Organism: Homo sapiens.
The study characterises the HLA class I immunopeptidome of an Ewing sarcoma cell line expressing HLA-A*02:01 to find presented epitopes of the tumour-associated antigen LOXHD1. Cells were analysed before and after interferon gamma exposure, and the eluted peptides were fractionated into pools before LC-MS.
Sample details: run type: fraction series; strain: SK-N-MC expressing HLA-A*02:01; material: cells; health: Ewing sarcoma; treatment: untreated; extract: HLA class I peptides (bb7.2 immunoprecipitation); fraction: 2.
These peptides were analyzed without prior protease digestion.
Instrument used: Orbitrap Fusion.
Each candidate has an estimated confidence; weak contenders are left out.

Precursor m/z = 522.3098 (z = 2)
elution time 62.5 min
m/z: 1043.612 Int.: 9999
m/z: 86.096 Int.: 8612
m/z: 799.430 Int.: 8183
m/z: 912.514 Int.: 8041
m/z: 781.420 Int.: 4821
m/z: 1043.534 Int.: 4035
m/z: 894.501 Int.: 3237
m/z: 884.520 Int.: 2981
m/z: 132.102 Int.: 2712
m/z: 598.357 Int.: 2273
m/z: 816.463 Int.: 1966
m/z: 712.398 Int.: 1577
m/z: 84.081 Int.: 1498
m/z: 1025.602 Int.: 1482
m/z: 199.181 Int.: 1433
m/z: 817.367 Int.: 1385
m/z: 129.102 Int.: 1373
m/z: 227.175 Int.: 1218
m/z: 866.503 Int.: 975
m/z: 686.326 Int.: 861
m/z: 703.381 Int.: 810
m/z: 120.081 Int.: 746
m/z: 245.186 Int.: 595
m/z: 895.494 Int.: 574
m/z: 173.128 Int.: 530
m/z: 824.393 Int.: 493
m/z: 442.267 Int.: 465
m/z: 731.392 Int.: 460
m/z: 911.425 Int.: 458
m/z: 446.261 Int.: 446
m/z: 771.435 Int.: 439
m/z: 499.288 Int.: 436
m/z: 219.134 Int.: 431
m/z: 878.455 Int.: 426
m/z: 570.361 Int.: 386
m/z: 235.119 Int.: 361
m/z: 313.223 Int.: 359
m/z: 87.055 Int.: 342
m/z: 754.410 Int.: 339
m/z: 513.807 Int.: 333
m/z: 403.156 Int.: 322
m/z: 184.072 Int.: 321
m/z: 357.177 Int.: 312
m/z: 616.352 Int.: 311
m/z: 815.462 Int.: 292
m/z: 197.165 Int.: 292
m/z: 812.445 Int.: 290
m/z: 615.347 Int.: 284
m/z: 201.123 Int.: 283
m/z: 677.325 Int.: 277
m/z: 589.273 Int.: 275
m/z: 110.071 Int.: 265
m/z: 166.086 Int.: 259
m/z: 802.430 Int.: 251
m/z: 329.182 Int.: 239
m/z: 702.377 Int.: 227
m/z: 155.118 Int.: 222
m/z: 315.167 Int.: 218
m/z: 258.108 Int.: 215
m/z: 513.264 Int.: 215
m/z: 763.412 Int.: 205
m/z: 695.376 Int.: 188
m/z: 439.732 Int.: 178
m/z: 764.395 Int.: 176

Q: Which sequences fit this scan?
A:
#1 KIAEGVNSLL [99%]

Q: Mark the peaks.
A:
* 84.08 = imm. K-NH3
* 86.10 = imm. L/I
* 87.06 = imm. N
* 132.10 = y1
* 173.13 = int SL-CO
* 201.12 = int SL
* 227.18 = y2-H2O
* 245.19 = y2
* 258.11 = int AEG
* 313.22 = b3
* 315.17 = int NSL
* 357.18 = int AEGV
* 442.27 = b4
* 446.26 = y4
* 499.29 = b5
* 570.36 = a6
* 598.36 = b6
* 695.38 = b7-NH3
* 712.40 = b7
* 731.39 = y7
* 771.44 = a8
* 781.42 = b8-H2O
* 799.43 = b8
* 802.43 = y8
* 884.52 = a9
* 894.50 = b9-H2O
* 895.49 = b9-NH3
* 912.51 = b9
* 1043.61 = p

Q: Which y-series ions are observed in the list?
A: y1, y2, y4, y7 and y8.

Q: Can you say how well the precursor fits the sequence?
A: The m/z calculates to 522.3084, so the error is +2.7 ppm.

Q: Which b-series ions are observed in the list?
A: b3, b4, b5, b6, b7, b8 and b9.

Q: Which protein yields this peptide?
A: Replication factor C subunit 2 (RFC2, P35250), residues 326 to 335.